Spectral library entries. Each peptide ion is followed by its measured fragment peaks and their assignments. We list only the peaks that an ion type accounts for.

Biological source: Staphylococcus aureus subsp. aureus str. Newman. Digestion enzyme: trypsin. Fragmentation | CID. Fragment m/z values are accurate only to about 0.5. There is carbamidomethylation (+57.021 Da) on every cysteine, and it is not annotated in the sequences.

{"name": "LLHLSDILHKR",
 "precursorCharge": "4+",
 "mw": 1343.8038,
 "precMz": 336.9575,
 "mz_array": [411.38, 405.32, 491.47, 373.66, 434.87, 327.94, 220.65, 440.17, 364.30],
 "intensity_array": [100, 13, 12, 12, 8, 7, 3, 3, 3],
 "ion": ["y10+++", "y10-H2O+++", "y8++", "y9+++", "y7++", "y8+++", "y3++", "y3", "b3"]}
Conf.: 99%